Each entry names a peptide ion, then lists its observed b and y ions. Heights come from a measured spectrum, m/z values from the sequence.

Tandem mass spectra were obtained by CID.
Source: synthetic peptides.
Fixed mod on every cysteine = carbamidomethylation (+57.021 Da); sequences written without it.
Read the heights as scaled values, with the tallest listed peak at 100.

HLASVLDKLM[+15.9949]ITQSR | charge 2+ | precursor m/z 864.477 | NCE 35
251.150 18 b2
322.187 9 b3
390.210 18 y3
491.257 45 y4
508.288 18 b5
604.341 36 y5
621.372 36 b6
736.399 100 b7
739.406 82 y13++
751.377 36 y6
795.948 45 y14++
977.578 27 b9
992.556 100 y8
1107.583 55 y9
1124.613 9 b10
1220.667 64 y10
1237.697 18 b11
1319.735 18 y11
1406.767 27 y12
1477.804 45 y13

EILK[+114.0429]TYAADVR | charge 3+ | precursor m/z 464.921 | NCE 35
175.119 12 y1
230.629 6 y4++
243.134 6 b2
266.148 19 y5++
274.187 46 y2
299.682 2 b4++
347.680 18 y6++
350.205 1 b5++
356.218 4 b3
389.214 28 y3
398.203 23 y7++
431.737 4 b6++
460.251 21 y4
502.774 2 b8++
519.272 13 y8++
531.289 100 y5
560.288 3 b9++
575.814 28 y9++
598.356 3 b4
632.356 4 y10++
694.352 8 y6
699.404 1 b5
795.400 2 y7

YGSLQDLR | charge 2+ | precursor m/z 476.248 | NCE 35
175.119 8 y1
221.092 33 b2
266.148 3 y4++
288.203 30 y2
308.124 28 b3
322.690 3 y5++
366.206 17 y6++
394.717 4 y7++
403.230 62 y3
421.208 13 b4
531.289 100 y4
549.267 10 b5
644.373 43 y5
664.294 18 b6
731.405 72 y6
777.378 4 b7
788.426 39 y7

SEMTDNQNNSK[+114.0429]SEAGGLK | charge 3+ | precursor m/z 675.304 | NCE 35
217.082 8 b2
348.122 4 b3
374.240 1 y4
445.277 2 y5
449.170 2 b4
452.248 3 y8++
495.764 7 y9++
552.786 5 y10++
564.197 3 b5
574.320 3 y6
609.807 7 y11++
661.352 9 y7
730.858 10 y13++
788.372 25 y14++
806.299 1 b7
838.895 55 y15++
903.489 2 y8
904.416 100 y16++
920.341 2 b8

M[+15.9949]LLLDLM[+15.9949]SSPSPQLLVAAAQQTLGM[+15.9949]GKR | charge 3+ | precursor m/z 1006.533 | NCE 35
360.235 1 y3
374.211 9 b3
453.745 1 y8++
487.295 4 b4
507.271 1 y4
517.774 2 y9++
553.293 2 y10++
564.292 2 y5
588.811 1 y11++
602.322 7 b5
624.330 4 y12++
673.864 3 y13++
677.376 3 y6
715.406 8 b6
730.406 6 y14++
778.424 3 y7
850.977 5 y16++
862.441 13 b7
899.504 12 y17++
906.483 7 y8
943.020 12 y18++
949.473 12 b8
991.546 100 y19++
1034.541 25 y9
1036.505 16 b9
1078.578 72 y21++
1105.578 4 y10
1133.558 7 b10
1152.096 62 y22++
1176.615 10 y11
1208.638 38 y23++
1220.590 4 b11
1247.652 8 y12
1266.151 69 y24++
1317.643 4 b12
1322.693 43 y25++
1346.721 5 y13
1379.235 12 y26++
1422.239 5 b27++
1435.778 3 y27++
1445.701 3 b13

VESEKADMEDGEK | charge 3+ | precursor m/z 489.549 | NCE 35
229.118 17 b2
333.177 3 y3
448.204 3 y4
511.727 3 y9++
567.735 1 b10++
576.248 3 y10++
577.246 3 y5
619.764 100 y11++
684.285 30 y12++
708.287 3 y6
823.314 1 y7
894.351 1 y8

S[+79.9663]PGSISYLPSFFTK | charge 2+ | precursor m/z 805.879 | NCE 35
248.160 1 y2
265.058 2 b2
322.080 4 b3
395.229 5 y3
409.112 3 b4
522.196 3 b5
542.297 3 y4
609.228 1 b6
629.329 3 y5
645.342 7 y11++
722.380 5 y13++
726.382 100 y6
772.291 2 b7
839.466 37 y7
885.375 3 b8
1002.529 26 y8
1089.562 75 y9
1202.646 19 y10
1216.529 2 b11
1289.678 16 y11
1346.699 2 y12
1363.597 2 b12

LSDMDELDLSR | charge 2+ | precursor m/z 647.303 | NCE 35
201.123 9 b2
262.151 24 y2
316.150 34 b3
375.235 30 y3
447.191 10 b4
489.732 3 y8++
490.262 81 y4
547.245 11 y9++
562.218 32 b5
590.761 8 y10++
603.346 62 y5
691.260 21 b6
732.389 57 y6
804.344 30 b7
847.416 100 y7
919.371 24 b8
978.456 35 y8
1032.455 20 b9
1093.483 80 y9
1119.487 5 b10
1180.515 20 y10